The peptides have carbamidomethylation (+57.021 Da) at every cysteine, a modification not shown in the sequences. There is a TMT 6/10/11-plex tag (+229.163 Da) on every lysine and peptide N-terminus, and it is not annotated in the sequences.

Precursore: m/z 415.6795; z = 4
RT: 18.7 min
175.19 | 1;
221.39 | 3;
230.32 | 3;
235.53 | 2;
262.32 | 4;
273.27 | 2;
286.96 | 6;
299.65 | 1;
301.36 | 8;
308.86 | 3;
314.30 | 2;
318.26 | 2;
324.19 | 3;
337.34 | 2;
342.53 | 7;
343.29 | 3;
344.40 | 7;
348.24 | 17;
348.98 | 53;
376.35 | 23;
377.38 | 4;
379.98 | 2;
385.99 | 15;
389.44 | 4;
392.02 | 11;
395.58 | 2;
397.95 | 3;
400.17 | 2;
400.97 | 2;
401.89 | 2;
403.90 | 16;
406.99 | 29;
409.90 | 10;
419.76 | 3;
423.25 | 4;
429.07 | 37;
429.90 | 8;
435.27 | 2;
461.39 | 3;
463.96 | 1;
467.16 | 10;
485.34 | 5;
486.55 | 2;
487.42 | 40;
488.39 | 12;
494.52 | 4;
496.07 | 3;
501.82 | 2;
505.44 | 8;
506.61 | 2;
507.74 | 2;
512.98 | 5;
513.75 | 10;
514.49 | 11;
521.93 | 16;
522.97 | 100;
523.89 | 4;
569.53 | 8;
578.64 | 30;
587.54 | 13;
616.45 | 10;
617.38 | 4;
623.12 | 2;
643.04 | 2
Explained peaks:
262.32  y2
376.35  y3
505.44  y4
522.97  y9^2
587.54  y10^2
301.36  b1
487.42  b3
616.45  b4
401.89  b6^2
521.93  b8^2
578.64  b9^2
569.53  b9-18^2
377.38  y3 iso1
488.39  b3 iso1
506.61  y4 iso1
617.38  b4 iso1
Top hit: ADAEGESDLENSR and a calcium ion in place of two protons (+37.947 Da), position not fixed by the fragments (confidence 0.90)
Taxon: Mus musculus

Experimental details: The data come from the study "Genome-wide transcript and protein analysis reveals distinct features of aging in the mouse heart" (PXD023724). This one is from Mus musculus. Recorded for this sample: strain: Diversity Outbred; material: heart; mixed in run: 10 mice of ages 6, 12 and 18 months, both sexes. The protease used was trypsin. The measurements used Orbitrap Fusion as the mass spectrometer and CID for fragmentation. Fragments were measured at unit resolution, so match them within 0.5 m/z.